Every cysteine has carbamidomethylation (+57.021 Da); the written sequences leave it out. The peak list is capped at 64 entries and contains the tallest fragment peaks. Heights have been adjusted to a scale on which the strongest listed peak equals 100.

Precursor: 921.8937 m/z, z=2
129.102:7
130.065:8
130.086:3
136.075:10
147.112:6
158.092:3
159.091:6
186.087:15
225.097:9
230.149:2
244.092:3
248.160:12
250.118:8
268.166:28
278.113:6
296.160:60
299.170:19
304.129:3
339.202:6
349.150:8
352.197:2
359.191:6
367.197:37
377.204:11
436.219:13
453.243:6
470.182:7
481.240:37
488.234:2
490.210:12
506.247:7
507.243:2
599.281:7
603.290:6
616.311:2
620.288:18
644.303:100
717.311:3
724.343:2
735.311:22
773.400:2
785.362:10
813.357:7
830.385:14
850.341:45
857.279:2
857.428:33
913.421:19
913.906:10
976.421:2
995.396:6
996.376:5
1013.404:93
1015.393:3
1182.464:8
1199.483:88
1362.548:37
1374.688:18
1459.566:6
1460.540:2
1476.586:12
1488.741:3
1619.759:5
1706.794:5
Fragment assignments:
y1-18	129.102
y1-17	130.086
imm Y	136.075
y1	147.112
int. AN-28	158.092
imm W	159.091
int. AN	186.087
y2-18	230.149
int. NE	244.092
y2	248.160
int. NY-28	250.118
a3	268.166
int. NY	278.113
b3	296.160
int. IAN	299.170
a4	339.202
int. ANY	349.150
y3-18	359.191
b4	367.197
y3	377.204
a5	453.243
b5	481.240
y4-18	488.234
y4	506.247
a6	616.311
y5	620.288
b6	644.303
y6-18	717.311
y6	735.311
b7-17	813.357
b7	830.385
y7	850.341
b8-17	976.421
y8-18	995.396
y8-17	996.376
y8	1013.404
y9-17	1182.464
y9	1199.483
y10	1362.548
y11-17	1459.566
y11	1476.586
Putative peptide: (pyro)-QAIANYWYDDNEETK
Match confidence: 99%
Mods: cyclisation to pyroglutamate on the N-terminus | Calculated monoisotopic mass: 1841.7744 Da | Error: -0.9 ppm | From protein: glutathione transferase (NEZAVI_LOCUS15187, A0A9P0HT12) | Measured neutral mass: 1841.773 Da

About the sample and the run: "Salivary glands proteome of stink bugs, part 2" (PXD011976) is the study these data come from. Sample from Nezara viridula. Sample conditions: material: salivary glands; sex and stage: mature female; extract: soluble protein extract, trypsin digest. Peptides were produced with trypsin as the protease. Note that the instrument was Q Exactive Plus.